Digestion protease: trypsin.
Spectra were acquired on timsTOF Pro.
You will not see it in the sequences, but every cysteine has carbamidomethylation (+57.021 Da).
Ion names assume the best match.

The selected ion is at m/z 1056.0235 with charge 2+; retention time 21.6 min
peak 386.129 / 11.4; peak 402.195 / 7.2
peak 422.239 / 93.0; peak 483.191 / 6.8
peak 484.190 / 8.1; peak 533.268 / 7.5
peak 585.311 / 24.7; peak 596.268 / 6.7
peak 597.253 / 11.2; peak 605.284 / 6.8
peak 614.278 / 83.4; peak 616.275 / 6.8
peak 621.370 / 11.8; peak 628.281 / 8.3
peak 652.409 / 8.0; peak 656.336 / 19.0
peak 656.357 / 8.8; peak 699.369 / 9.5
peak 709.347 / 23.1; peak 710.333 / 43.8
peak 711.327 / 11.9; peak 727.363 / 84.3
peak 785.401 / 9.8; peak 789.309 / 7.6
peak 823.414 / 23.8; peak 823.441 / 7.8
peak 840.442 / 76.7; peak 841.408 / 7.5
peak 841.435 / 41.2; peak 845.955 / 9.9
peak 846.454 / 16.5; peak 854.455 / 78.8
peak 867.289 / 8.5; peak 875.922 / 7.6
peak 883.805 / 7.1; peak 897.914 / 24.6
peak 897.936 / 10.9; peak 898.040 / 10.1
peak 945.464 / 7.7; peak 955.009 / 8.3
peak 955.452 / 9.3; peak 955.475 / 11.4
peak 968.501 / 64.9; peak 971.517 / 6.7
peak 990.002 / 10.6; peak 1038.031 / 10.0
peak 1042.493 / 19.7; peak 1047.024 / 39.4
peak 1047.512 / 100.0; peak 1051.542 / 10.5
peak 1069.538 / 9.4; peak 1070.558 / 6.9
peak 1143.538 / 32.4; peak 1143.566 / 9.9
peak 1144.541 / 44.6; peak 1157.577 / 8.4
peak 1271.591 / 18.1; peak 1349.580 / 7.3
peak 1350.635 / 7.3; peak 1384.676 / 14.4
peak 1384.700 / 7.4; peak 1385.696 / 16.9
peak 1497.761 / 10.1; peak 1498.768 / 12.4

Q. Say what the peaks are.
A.
mz,ion
422.239,y4+
585.311,y5+ +Y
656.336,y6+ +A
841.408,y9+ +GGA
955.452,y10+ +N
1042.493,y11+ +S
1143.538,y12+ +T
1271.591,y13+ +Q
1497.761,y15+ +IL
854.455,y17++ +PI
955.009,y19++ +NS
614.278,b6+
727.363,b7+ +I
840.442,b8+ +L
968.501,b9+ +Q
1069.538,b10+ +T
1384.676,b14+
845.955,y17-NH3++
990.002,y20-NH3++
386.129,b4-H2O+
483.191,b5-H2O+
596.268,b6-H2O+
597.253,b6-NH3+
709.347,b7-H2O+
710.333,b7-NH3+
823.414,b8-NH3+
1051.542,b10-H2O+
699.369,a7+
1047.024,prec-H2O++
1047.512,prec-NH3++
846.454,y17-NH3++ 13C
1144.541,y12+ 13C
1498.768,y15+ 13C

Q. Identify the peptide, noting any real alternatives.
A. DSNSPIILQTSNGGAAYFAGK
Estimated probability: 99%
Also possible: n/a